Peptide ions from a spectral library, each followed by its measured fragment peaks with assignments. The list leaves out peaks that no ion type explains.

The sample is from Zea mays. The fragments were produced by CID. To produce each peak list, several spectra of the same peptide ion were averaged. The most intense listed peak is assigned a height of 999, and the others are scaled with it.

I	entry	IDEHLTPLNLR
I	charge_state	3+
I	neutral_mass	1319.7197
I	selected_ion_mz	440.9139
mz  I  Annotation
267.105  67  internal-EH
325.178  136  internal-PLN
364.119  106  internal-DEH-H2O
382.128  341  internal-DEH
402.240  286  y(3)+
467.218  248  a(4)+
482.281  186  y(8)++
495.214  203  b(4)+
515.326  205  y(4)+
516.321  138  y(4)+ 13C
580.301  110  a(5)+
595.338  81  y(5)-NH3+
604.319  225  y(10)++
608.293  160  b(5)+
612.372  999  y(5)+
691.327  64  b(6)-H2O+
709.339  272  b(6)+
713.418  642  y(6)+
808.495  87  y(7)-H2O+
826.503  409  y(7)+
Posterior probability: 99%

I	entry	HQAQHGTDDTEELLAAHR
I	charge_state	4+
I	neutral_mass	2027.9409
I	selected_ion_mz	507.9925
mz  I  Annotation
266.119  53  b(2)+
295.145  63  y(2)-NH3+
312.171  80  y(2)+
337.154  45  b(3)+
366.182  58  y(3)-NH3+
383.208  295  y(3)+
437.218  107  y(4)-NH3+
438.184  86  b(8)++
454.244  999  y(4)+
465.212  141  b(4)+
495.697  342  b(9)++
537.214  320  b(10)-H2O++
546.220  300  b(10)++
550.302  83  y(5)-NH3+
567.327  851  y(5)+
574.274  54  a(5)+
601.735  223  b(11)-H2O++
602.269  125  b(5)+
610.740  544  b(11)++
659.290  49  b(6)+
666.257  135  b(12)-H2O++
675.261  633  b(12)++
680.409  283  y(6)+
731.803  76  b(13)++
809.451  167  y(7)+
875.360  51  b(8)+
990.387  74  b(9)+
1091.433  42  b(10)+
Posterior probability: 99%

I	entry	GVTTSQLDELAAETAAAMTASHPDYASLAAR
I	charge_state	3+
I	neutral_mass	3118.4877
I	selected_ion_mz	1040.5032
mz  I  Annotation
341.176  350  b(4)-H2O+
359.185  145  b(4)+
428.207  364  b(5)-H2O+
556.263  309  b(6)-H2O+
574.274  470  b(6)+
659.362  183  a(7)+
669.346  296  b(7)-H2O+
670.341  239  b(7)-H2O+ 13C
687.358  793  b(7)+
751.399  144  y(7)+
781.364  132  y(15)++
802.382  323  b(8)+
816.882  169  y(16)++
852.399  200  y(17)++
902.925  303  y(18)++
913.413  155  b(9)-H2O+
931.427  349  b(9)+
954.775  128  y(28)+++
963.475  506  y(9)+
967.445  438  y(19)++
988.459  221  y(29)+++
1002.963  813  y(20)++
1026.493  145  b(10)-H2O+
1034.486  210  precursor-H2O+++
1038.481  999  y(21)++
1044.506  332  b(10)+
1095.022  440  y(22)++
1100.535  124  y(10)+
1115.545  196  b(11)+
1217.057  679  y(24)++
1273.597  391  y(25)++
1337.630  158  y(26)++
1381.142  140  y(27)++
Posterior probability: 99%